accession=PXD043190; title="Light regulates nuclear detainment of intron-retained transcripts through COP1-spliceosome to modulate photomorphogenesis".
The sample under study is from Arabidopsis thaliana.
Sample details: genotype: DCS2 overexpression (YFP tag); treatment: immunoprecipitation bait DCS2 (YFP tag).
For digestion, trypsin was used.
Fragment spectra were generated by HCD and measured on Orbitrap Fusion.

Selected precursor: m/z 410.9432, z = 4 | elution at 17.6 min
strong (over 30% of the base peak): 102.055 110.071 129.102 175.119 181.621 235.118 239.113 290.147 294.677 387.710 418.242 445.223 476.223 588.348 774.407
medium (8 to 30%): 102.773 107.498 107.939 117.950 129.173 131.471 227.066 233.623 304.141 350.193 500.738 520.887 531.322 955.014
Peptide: SPHTAEEDGEGLKDR
Confidence: 0.99
Calculated monoisotopic mass: 1639.7438 Da
Error: -0.1 ppm
Cleavages seen: 7 of 14
Precursor neutral mass: 1639.744 Da
Residues the ladder does not order: S1-E7, G9-E10
Marked peaks: 102.055 is E immonium, 110.071 is H immonium, 175.119 is y1, 235.118 is internal PH, 239.113 is internal HT, 290.147 is y2, 294.677 is y5 2+, 304.141 is b3-H2O, 350.193 is y6-H2O 2+, 387.710 is y7 2+, 418.242 is y3, 445.223 is y8 2+, 476.223 is b5-H2O, 500.738 is y9-H2O 2+, 531.322 is y4, 588.348 is y5, 774.407 is y7